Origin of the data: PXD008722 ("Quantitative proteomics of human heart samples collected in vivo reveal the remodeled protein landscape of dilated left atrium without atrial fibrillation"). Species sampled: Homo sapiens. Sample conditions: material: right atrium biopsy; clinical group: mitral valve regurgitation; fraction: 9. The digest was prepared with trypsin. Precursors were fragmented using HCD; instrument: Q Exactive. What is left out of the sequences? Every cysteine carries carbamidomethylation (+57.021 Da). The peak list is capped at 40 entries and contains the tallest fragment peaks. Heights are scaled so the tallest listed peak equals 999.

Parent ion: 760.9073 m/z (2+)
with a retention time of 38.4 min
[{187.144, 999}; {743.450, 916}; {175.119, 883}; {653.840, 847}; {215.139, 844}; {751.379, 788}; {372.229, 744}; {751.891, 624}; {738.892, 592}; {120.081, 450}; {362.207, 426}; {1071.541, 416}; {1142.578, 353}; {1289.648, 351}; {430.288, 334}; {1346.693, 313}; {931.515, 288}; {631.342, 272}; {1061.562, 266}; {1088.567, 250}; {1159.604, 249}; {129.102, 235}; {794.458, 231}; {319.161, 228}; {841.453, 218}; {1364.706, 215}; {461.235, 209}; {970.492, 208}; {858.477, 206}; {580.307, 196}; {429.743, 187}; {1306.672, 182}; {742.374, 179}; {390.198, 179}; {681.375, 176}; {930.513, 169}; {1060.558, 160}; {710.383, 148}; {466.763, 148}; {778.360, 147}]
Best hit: TLFATEDALEVRR
Confidence in the match: 99%
Modifications: none | Precursor mass error: +0.4 ppm | Intensity explained: 67% | Bonds covered: 8 of 12 | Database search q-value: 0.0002 | Protein match: Unconventional myosin-Ic (MYO1C, O00159) | Protein's organism: Homo sapiens | Measured neutral mass: 1519.800 Da
Peak labels:
  120.081 Imm-F
  175.119 y1
  187.144 a2
  215.139 b2
  362.207 b3
  372.229 y6(2+)
  429.743 y7(2+)
  430.288 y3
  580.307 y10(2+)
  653.840 y11(2+)
  710.383 y12(2+)
  743.450 y6
  778.360 b7
  841.453 y7-17
  858.477 y7
  970.492 y8-17
  1071.541 y9-17
  1088.567 y9
  1142.578 y10-17
  1159.604 y10
  1289.648 y11-17
  1306.672 y11
  1346.693 b12